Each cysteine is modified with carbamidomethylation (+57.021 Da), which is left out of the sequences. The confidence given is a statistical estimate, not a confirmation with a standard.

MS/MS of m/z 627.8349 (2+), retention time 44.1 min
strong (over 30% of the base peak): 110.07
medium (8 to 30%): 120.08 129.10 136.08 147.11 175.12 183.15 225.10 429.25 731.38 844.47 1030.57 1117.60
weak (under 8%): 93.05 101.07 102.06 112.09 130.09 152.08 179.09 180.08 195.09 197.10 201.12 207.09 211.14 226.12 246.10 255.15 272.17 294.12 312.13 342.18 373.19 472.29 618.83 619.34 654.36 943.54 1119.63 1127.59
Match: HSSVICVLSPR (99%)
Monoisotopic mass: 1253.6550 Da | Share of listed intensity explained: 64%
Annotation:
ion	m/z
y1	175.12
y2	272.17
y4	472.29
y6	731.38
y7	844.47
y8	943.54
y9	1030.57
y10	1117.60
b2	225.10
b3	312.13
y2-17	255.15
y3-17	342.18
b2-18	207.09
b3-18	294.12
a2	197.10
prec-18(2+)	618.83
internal LS	201.12
internal VIC	373.19
H immonium	110.07
R-17 immonium	112.09

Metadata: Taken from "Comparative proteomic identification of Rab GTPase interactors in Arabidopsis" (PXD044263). The sample under study is from Arabidopsis thaliana. The sample: strain: Col-0; material: roots; treatment: naphthyl acetic acid; dose: 5 µM; time: 3 days after treatment (17 days growth); medium: 0.3x Murashige and Skoog, 1% sucrose, liquid; extract: anti-GFP co-immunoprecipitation of crosslinked microsomes. Proteolysis was carried out with trypsin. The experiment used Q Exactive as its mass spectrometer.